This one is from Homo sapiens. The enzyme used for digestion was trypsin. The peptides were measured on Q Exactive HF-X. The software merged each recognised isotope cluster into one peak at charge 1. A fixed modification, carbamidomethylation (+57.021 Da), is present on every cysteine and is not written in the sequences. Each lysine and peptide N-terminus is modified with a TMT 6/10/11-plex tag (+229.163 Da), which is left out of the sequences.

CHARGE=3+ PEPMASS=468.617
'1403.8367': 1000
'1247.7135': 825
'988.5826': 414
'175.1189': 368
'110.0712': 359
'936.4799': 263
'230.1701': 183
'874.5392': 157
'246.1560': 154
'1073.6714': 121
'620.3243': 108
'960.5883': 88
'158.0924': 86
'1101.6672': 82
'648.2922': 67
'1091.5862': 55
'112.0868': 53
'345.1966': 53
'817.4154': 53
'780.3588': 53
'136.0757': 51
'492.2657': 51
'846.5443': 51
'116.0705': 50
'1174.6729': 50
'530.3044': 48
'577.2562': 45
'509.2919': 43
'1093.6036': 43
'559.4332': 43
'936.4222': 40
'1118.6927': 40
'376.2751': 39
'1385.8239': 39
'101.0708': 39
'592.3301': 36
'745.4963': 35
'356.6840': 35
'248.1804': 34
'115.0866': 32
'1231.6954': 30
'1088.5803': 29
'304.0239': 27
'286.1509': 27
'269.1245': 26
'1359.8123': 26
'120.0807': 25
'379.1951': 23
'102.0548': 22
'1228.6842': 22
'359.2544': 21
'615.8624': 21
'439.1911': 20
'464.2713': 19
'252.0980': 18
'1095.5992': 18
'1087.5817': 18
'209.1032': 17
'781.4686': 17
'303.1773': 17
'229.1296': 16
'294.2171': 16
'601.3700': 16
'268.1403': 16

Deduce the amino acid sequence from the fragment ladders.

Taking the precursor at m/z 468.617 with its charge of 3+, we get a neutral mass of 1402.829 Da.

The y ions, taken from the C-terminus, build up from water plus a proton (19.018):
y1 175.1189: +156.1011 = R
y2 303.1773: +128.0584 = Q
y4 530.3044: +227.1271 = a gap, perhaps A + R, or L/I + N, or Q + V
y 817.4154: +287.1110 = a gap, perhaps T + W
Last y -> MH+ (whole peptide): 586.42 = K(+229.16) with the terminal +229.16

Starting from a proton (1.007), the b series reads from the N-terminus:
b 745.4963: +744.4890 = a gap that this step does not resolve
b 874.5392: +129.0429 = E
b 988.5826: +114.0434 = N
b 1101.6672: +113.0846 = L/I
Final b -> MH+ less water: 284.16 = a gap, perhaps Q + R

Given the precursor mass, the b ion at 745.4963 and the y ion at 817.4154 break bonds that are 158.07 apart: a gap, perhaps A + S, or G + T

Putting the steps together: K<gap 158.07>ENLQR. This is not a full sequence. L stands for leucine or isoleucine, which have the same mass.

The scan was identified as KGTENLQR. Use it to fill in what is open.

GT accounts for the 158.07 gap (calc. 158.069).
Its calculated mass is 1402.830 Da, and the precursor gives 1402.829.

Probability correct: 99%
Identified fragments:
y(1): 175.1189
y(2): 303.1773
y(4): 530.3044
y(7): 817.4154
b(1)^2: 294.2171
b(3): 745.4963
b(4): 874.5392
b(5): 988.5826
b(6): 1101.6672
y(1)-NH3: 158.0924
y(2)-NH3: 286.1509
a(1): 559.4332
a(4): 846.5443
a(5): 960.5883
a(6): 1073.6714
precursor: 1403.8367
Q immonium: 101.0708
E immonium: 102.0548
R-NH3 immonium: 112.0868
cleaved tag: 230.1701